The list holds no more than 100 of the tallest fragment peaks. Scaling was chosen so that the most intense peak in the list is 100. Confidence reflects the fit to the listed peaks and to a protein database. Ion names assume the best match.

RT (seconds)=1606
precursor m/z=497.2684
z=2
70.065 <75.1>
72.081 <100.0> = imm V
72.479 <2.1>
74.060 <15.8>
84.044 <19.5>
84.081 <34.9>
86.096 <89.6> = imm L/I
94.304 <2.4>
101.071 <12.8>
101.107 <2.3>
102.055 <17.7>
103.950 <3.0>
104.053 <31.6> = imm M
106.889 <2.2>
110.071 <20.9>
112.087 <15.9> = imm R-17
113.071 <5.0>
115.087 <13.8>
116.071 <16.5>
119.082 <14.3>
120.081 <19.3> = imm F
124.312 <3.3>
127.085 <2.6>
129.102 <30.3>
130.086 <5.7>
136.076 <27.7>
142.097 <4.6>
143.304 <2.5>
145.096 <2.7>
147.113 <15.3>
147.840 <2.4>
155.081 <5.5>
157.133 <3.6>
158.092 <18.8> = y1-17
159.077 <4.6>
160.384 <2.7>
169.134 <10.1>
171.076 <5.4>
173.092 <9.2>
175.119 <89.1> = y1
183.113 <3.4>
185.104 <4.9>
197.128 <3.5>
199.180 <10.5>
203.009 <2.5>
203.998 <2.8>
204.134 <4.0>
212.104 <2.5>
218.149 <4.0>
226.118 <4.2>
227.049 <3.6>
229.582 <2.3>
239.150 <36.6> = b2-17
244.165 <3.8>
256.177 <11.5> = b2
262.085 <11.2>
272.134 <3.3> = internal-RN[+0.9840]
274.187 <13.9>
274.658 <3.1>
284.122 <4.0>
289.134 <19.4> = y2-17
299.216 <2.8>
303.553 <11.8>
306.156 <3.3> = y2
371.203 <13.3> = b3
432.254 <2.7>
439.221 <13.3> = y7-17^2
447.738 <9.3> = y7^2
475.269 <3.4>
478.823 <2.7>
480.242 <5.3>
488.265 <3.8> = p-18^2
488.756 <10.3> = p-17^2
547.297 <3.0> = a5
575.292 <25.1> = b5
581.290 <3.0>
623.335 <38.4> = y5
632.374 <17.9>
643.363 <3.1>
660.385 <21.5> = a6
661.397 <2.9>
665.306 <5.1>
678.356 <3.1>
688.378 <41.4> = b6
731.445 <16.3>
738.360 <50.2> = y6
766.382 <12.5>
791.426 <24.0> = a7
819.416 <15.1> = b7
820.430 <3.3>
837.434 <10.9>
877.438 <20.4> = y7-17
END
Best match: VRN[+0.9840]GFLMR, 99%
Modified residues: deamidation on N3
Elemental formula: C43H72N14O11S
Calculated mass: 992.5226 Da
Precursor mass error: -0.3 ppm
Matched intensity: 55%
Organism: Homo sapiens

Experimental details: Sample organism: Homo sapiens. Recorded for this sample: material: aortic valve leaflet; extract: 4 M guanidine hydrochloride extract (core matrisome), deglycosylated. Protein digestion was performed with trypsin. Instrument = Q Exactive HF; fragmentation = HCD.